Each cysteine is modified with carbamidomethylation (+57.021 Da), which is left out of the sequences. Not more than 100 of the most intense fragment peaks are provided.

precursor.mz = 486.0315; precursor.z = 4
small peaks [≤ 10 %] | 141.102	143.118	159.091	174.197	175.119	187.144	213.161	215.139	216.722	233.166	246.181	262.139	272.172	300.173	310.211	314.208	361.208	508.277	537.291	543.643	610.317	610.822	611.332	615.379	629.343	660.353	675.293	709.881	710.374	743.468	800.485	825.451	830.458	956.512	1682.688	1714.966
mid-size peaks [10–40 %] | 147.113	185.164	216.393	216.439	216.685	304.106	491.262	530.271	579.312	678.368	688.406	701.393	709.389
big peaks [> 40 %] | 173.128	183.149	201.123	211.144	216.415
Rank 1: SLLPIVVEHVTSHTRPR
Probability correct: 90%
Other possibilities: none
Monoisotopic mass: 1940.0956 Da
Error: +0.7 ppm
Backbone bonds with an ion: 6 of 16
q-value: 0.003
Measured neutral mass: 1940.097 Da
Order not shown by the fragments: S1-L2, P4-I5, E8-R15
Ions assigned:
173.128,a2
175.119,y1
201.123,b2
272.172,y2
310.211,PIV internal
314.208,b3
610.317,y10^2
610.822,y10^2+i
709.389,y12^2

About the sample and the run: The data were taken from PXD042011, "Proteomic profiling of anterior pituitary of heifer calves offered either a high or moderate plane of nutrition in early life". This one is from Bos taurus. Sample details: material: anterior pituitary; time: 21 weeks of age. Peptides were produced with trypsin as the protease. Note that the data were acquired on Q Exactive HF with HCD fragmentation.